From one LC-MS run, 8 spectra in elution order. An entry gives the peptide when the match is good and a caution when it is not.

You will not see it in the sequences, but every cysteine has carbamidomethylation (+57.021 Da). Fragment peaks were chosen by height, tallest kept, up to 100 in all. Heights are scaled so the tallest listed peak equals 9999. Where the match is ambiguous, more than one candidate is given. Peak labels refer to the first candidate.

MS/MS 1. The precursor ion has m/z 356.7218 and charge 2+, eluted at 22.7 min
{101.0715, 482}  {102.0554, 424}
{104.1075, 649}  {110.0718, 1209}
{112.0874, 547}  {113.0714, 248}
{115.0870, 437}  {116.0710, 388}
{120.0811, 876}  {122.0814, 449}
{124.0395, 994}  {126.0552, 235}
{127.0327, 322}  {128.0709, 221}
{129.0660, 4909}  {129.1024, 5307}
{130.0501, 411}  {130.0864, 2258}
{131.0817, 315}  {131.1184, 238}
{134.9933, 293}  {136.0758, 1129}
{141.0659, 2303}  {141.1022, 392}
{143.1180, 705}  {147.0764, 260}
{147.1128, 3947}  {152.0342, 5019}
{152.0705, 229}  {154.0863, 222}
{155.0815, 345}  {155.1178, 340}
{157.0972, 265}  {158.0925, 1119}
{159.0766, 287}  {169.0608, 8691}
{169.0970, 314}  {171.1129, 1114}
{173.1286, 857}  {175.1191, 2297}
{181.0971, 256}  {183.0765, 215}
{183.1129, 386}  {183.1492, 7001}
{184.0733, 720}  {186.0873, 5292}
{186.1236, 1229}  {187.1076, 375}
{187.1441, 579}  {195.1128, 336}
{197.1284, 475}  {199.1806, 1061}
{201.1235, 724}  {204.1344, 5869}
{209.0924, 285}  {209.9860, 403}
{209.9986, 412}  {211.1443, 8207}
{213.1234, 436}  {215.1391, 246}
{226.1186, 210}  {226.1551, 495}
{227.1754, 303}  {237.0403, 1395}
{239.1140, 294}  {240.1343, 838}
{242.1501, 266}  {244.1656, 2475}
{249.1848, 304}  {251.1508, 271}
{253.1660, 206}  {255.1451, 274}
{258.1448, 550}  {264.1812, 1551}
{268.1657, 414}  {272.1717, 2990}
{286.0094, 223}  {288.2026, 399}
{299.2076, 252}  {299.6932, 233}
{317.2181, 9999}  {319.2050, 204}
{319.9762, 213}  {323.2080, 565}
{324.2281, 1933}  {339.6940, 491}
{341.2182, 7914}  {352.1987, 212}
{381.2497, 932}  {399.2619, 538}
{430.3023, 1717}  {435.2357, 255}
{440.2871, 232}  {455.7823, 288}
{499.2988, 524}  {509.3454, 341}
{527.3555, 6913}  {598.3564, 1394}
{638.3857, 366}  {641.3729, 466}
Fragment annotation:
y1 147.1128
y2 204.1344
y3 317.2181
y4 430.3023
y5 527.3555
y5(2+) 264.1812
b2 186.0873
y1-18 129.1024
y1-17 130.0864
y2-18 186.1236
y2-17 187.1076
y3-18 299.2076
y6-17 638.3857
b2-17 169.0608
a2 158.0925
a3 255.1451
int. PIL 324.2281
int. PILG 381.2497
imm. Q 101.0715
Likeliest peptide: GQPILGK - 85% / none of these - 15%
Neutral mass: 711.429 Da

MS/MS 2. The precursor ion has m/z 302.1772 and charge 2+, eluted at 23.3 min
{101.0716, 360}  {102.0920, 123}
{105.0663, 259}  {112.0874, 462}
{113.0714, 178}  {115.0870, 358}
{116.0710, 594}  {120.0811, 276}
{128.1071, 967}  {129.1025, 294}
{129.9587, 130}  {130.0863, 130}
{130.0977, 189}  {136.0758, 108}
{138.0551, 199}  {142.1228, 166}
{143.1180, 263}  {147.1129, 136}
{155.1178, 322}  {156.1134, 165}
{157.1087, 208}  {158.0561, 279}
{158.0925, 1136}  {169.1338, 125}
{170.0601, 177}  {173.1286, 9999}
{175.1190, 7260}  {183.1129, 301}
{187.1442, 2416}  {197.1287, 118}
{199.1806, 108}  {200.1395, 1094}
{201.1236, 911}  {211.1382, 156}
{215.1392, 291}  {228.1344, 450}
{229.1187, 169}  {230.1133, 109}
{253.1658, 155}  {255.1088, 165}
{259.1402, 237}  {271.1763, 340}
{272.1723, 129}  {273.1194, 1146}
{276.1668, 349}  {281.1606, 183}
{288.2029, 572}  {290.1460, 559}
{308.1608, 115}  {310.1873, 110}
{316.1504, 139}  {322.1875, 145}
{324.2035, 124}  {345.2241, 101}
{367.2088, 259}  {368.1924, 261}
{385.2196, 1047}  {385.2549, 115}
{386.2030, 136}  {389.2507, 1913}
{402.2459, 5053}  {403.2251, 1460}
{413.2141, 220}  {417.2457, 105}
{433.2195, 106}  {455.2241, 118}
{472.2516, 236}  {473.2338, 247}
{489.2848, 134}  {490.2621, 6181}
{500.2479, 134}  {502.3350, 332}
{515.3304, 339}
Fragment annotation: -
Likeliest peptide: no peptide assigned
Neutral mass: 602.340 Da

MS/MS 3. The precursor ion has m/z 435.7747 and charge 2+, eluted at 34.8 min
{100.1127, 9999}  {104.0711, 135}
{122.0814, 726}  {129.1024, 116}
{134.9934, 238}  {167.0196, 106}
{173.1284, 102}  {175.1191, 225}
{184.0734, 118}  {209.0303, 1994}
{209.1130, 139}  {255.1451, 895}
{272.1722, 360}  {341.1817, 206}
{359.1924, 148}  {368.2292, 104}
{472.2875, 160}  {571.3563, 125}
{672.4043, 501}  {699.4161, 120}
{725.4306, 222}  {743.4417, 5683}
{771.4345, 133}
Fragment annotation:
y1 175.1191
y2 272.1722
y4 472.2875
y2-17 255.1451
y3-17 368.2292
Likeliest peptide: ALTLSLPR - 70% / none of these - 30%
Neutral mass: 869.535 Da

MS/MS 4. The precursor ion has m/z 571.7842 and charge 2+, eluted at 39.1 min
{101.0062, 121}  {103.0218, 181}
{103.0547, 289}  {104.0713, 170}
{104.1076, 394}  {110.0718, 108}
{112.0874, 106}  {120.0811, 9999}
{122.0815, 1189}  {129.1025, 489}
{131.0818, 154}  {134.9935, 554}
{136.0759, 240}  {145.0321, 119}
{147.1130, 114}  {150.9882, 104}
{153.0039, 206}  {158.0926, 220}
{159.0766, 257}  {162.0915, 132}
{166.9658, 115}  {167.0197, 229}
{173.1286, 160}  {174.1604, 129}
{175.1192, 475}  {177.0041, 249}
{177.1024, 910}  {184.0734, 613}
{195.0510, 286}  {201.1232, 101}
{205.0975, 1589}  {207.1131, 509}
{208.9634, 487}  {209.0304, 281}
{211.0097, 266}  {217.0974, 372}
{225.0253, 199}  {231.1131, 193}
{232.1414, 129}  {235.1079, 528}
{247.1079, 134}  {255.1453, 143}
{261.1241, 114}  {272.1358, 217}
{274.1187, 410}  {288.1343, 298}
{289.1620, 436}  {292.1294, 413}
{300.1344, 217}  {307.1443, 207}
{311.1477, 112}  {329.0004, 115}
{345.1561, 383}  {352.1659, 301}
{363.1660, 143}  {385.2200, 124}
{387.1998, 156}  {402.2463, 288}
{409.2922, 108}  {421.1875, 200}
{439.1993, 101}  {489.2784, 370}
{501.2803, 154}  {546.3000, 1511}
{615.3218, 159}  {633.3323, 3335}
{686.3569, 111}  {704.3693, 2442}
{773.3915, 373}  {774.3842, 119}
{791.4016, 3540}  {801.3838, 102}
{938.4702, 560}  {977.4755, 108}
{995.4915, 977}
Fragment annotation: -
Likeliest peptide: unknown
Neutral mass: 1141.554 Da

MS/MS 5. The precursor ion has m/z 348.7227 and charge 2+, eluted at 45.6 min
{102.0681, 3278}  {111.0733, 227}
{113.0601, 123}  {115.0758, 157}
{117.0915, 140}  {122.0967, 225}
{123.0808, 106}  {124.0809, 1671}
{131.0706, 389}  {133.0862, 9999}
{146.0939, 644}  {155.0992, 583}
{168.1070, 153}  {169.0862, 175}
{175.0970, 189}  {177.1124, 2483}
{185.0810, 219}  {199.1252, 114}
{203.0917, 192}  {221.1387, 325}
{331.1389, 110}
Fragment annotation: -
Likeliest peptide: unidentified
Neutral mass: 695.431 Da

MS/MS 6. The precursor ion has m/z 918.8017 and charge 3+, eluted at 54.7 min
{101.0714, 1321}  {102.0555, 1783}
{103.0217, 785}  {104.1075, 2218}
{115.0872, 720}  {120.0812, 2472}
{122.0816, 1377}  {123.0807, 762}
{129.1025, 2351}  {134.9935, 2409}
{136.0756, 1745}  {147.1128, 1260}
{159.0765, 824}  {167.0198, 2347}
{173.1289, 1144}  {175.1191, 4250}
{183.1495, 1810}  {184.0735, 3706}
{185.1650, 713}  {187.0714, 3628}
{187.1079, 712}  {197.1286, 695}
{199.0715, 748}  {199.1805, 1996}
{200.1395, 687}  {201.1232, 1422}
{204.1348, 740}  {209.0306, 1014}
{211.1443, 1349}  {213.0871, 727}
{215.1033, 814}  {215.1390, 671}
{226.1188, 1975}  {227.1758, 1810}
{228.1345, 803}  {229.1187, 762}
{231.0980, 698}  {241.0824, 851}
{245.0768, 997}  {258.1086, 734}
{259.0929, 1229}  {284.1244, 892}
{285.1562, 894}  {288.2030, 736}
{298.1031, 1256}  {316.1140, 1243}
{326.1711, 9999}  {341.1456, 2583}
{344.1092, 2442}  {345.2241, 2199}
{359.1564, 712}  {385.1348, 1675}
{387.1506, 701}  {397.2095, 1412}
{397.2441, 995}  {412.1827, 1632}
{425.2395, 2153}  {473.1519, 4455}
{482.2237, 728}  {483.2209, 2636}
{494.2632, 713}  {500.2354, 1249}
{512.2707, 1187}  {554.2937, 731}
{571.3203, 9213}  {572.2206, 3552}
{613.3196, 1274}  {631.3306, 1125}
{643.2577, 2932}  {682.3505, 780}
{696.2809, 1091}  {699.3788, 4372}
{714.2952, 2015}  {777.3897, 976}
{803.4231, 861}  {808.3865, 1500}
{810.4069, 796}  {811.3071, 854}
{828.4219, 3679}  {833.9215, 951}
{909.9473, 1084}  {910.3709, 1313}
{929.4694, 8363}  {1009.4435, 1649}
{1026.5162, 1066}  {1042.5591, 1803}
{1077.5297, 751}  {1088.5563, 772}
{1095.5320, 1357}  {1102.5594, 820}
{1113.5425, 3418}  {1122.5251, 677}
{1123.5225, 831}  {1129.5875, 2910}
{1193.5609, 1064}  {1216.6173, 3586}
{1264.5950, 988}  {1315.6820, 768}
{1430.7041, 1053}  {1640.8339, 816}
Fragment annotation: -
Likeliest peptide: unknown
Neutral mass: 2753.383 Da
Seems to contain ions of: LLSSETPQDAAPIDVSSLTEQPEGIR (3+), giving y1 175.1191, b2 227.1758, y2 288.2030, y3 345.2241, y5 571.3203, b6 631.3306, y6 699.3788, y7 828.4219, y8 929.4694, y9 1042.5591, b11 1113.5425, y10 1129.5875, y11 1216.6173, y12 1315.6820, y13 1430.7041

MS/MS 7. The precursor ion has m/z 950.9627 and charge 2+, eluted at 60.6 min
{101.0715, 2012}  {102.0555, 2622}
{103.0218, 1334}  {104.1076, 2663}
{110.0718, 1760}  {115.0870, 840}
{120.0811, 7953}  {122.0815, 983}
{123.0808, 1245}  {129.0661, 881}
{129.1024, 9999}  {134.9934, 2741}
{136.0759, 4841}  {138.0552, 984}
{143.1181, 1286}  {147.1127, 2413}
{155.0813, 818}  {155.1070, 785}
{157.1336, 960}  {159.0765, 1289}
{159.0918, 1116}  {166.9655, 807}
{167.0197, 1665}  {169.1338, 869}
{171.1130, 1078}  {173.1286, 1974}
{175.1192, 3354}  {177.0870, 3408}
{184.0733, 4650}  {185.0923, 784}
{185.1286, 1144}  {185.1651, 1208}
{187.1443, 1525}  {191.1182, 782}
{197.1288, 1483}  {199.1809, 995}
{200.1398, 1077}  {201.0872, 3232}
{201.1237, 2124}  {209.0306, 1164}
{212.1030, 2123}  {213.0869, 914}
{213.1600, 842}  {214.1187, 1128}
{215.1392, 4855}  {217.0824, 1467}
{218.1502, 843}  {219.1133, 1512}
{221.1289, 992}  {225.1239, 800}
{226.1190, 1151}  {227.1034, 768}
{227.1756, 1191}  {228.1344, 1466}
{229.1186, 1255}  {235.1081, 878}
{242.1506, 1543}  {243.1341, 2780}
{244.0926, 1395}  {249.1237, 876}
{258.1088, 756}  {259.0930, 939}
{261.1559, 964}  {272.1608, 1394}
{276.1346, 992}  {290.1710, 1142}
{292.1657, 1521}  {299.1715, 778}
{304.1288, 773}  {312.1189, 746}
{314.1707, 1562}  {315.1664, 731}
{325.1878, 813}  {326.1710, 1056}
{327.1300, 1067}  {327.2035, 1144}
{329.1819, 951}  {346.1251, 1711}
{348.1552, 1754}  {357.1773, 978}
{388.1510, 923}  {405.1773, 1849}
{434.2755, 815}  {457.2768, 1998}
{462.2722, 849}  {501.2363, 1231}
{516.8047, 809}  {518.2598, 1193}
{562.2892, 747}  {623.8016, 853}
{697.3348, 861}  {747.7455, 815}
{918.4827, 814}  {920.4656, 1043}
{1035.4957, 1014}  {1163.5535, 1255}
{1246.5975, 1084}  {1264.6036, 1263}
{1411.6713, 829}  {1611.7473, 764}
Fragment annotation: -
Likeliest peptide: unassigned
Neutral mass: 1899.911 Da

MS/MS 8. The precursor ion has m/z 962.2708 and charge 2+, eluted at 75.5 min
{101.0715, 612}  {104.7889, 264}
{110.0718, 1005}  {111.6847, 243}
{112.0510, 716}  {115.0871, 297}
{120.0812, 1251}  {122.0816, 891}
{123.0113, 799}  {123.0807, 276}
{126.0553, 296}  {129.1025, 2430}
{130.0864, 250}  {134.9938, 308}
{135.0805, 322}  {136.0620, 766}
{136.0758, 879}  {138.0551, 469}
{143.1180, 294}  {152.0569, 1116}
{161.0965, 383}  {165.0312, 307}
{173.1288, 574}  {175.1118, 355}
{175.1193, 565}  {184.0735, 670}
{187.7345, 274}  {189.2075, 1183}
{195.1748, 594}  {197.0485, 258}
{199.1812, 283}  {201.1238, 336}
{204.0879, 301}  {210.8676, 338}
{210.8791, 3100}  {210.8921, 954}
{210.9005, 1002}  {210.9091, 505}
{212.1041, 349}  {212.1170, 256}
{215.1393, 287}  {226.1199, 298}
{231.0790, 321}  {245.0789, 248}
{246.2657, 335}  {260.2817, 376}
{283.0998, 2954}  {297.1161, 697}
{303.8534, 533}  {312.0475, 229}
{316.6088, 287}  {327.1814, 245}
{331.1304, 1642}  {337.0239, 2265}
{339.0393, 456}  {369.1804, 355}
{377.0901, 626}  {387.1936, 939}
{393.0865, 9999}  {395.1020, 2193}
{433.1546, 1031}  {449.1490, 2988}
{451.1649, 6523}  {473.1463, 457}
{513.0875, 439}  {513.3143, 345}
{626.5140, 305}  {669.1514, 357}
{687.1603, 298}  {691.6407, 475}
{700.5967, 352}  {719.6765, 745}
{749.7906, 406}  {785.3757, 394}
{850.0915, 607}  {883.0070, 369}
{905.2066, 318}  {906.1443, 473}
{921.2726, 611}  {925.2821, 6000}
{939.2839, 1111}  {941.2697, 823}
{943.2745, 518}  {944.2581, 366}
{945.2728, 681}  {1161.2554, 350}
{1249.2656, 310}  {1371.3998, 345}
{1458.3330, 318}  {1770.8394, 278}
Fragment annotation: -
Likeliest peptide: unknown
Neutral mass: 1922.527 Da

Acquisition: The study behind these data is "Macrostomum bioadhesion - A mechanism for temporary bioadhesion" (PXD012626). Organism of origin: Macrostomum lignano. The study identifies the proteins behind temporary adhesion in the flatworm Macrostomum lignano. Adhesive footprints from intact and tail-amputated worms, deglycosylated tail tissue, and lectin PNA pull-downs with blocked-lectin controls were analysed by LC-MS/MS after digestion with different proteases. Sample conditions: strain: DV1. For digestion, trypsin was used. Instrument = Q Exactive; fragmentation = HCD.